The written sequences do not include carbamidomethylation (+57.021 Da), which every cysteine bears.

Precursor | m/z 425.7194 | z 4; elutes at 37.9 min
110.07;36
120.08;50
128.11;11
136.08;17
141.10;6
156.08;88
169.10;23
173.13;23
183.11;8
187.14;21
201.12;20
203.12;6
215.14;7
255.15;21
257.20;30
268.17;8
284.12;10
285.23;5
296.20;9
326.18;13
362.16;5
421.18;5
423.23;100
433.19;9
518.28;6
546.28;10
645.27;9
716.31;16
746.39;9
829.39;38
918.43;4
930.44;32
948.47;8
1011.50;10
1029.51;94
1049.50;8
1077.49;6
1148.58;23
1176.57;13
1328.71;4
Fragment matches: {"y1 +H": 156.08, "y2 +V": 255.15, "y3 +A": 326.18, "y4 +P": 423.23, "b2 +VT": 201.12, "b7": 746.39, "b10 +PAD": 1029.51, "b11 +F": 1176.57, "b2-H2O": 183.11, "b3-H2O": 296.20, "b10-H2O": 1011.50, "a2": 173.13, "a11": 1148.58, "int PA-CO": 141.10, "int PA": 169.10, "int TL-CO": 187.14, "int TL": 215.14, "int PAV": 268.17, "int PAD": 284.12, "int SHH": 362.16, "int HPAD": 421.18, "int ASHH": 433.19, "immonium H": 110.07, "immonium F": 120.08}
ID: VTLASHHPADFTPAVH
Confidence: 99%
Other contenders: none close
Modified residues: none
Formula: C77H114N22O22
Theoretical neutral mass: 1698.8478 Da
Error: +0.4 ppm
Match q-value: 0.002
Residues the ladder does not order: V1-T2, L3-H7, P8-D10

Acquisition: Source species: Mus musculus. The workflow contained no protease digestion step. Spectra were acquired on Q Exactive.